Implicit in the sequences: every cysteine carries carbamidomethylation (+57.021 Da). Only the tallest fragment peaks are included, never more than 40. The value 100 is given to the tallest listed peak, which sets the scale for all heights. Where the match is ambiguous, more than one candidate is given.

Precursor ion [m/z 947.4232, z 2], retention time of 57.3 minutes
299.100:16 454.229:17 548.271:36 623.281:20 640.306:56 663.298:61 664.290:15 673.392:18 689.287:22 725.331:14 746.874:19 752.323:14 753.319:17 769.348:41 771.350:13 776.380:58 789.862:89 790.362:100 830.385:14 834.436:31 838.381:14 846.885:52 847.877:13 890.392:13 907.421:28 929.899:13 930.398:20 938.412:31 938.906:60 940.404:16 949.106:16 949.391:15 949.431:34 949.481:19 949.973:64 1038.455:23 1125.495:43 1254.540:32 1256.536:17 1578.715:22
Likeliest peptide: NSNPNLESMMLDTNADK 99%
Monoisotopic mass: 1892.8244 Da
Error: +3.9 ppm
Backbone bonds with an ion: 10 of 16
Neutral mass: 1892.832 Da
Residues whose order the peaks leave open: P4-L6, T13-K17
Fragment assignments:
299.100: b3-NH3
454.229: PNLE internal
548.271: y5
623.281: b6-NH3
640.306: b6
663.298: y6
752.323: b7-NH3
769.348: b7
776.380: y7
789.862: y14++
790.362: y14++ M+1
846.885: y15++
890.392: y16++
907.421: y8
938.412: parent-H2O++
938.906: parent-NH3++
1038.455: y9
1125.495: y10
1254.540: y11
1578.715: y14

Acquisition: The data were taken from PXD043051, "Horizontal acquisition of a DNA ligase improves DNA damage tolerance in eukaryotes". Sample source (organism): Adineta vaga. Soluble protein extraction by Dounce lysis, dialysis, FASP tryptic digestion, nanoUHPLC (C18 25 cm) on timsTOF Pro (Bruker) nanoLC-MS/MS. Recorded for this sample: material: whole animal soluble protein extract. Enzyme used for proteolysis: trypsin. Acquisition was done on timsTOF Pro.